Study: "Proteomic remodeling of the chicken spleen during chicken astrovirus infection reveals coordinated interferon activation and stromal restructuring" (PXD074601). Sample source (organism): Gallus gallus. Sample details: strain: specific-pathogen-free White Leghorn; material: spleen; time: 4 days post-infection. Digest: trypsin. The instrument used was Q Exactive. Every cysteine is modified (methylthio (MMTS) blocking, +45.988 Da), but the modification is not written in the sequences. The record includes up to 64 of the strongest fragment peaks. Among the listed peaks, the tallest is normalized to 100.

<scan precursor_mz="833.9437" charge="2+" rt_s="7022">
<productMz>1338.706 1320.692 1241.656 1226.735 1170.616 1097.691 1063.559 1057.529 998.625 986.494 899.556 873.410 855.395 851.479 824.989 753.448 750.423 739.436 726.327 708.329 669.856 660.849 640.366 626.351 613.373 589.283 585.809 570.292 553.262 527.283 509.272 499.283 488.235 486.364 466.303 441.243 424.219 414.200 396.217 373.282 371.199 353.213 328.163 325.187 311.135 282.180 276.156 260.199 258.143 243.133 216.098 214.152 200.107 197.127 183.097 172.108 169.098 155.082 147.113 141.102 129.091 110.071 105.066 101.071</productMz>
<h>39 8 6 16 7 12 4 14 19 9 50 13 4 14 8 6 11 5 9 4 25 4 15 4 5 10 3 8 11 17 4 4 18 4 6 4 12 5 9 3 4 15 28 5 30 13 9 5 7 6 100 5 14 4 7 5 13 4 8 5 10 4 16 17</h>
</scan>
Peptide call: SQLPALAIFHTPDEK [confident]
Modified residues: none
Chemical formula: C76H119N19O23
Calculated monoisotopic mass: 1665.8726 Da
Error: +0.1 ppm
Explained intensity: 44%
Backbone bonds with an ion: 11 of 14
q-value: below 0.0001
From protein: Endoplasmic reticulum protein 27 (LOC107048995, A0A8V0YG28)
Position in protein: 225-239
Precursor neutral mass: 1665.873 Da
Order taken from the database: S1-Q2, F9-H10, P12-D13
Peak labels: imm. Q = 101.071, imm. H = 110.071, y1 = 147.113, b2 = 216.098, y2-H2O = 258.143, y2 = 276.156, int LPA = 282.180, int PALAI = 466.303, y4 = 488.235, y10^2 = 585.809, y5 = 589.283, int PALAIF = 613.373, y12-H2O^2 = 660.849, y12^2 = 669.856, y6-H2O = 708.329, y7-H2O = 855.395, y7 = 873.410, y8 = 986.494, y9 = 1057.529, y10 = 1170.616, y11 = 1241.656, y12-H2O = 1320.692, y12 = 1338.706
Looks chimeric with: QAQIEVVPSASALIIK/2 at m/z 833.99, with b3 = 328.163, y3 = 373.282, b4 = 441.243, y4 = 486.364, b5 = 570.292, y9 = 899.556, y10 = 998.625, y11 = 1097.691, y12 = 1226.735